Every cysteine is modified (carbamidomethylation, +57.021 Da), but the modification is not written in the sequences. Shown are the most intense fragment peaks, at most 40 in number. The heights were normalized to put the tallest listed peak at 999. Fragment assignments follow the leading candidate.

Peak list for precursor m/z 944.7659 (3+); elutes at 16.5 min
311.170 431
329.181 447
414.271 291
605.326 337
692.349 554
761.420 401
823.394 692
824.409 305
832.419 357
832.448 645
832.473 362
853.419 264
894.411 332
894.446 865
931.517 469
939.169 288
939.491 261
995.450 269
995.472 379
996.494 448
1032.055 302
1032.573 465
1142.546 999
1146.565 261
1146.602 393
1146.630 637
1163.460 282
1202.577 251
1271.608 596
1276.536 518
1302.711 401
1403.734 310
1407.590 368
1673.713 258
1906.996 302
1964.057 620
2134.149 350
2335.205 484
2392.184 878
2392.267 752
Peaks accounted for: 605.33: y5 | 692.35: y6 | 823.39: y7 | 1163.46: b11 | 1276.54: b12
Call: NDSNSSTDRDALNKEFSQMSSELTR
Estimated probability: 60%
Close rivals: none close

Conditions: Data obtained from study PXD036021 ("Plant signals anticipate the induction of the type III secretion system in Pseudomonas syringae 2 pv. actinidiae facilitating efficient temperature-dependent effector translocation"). The sample under study is from Pseudomonas syringae. Proteins were cut into peptides with trypsin. Acquisition was done on TripleTOF 5600.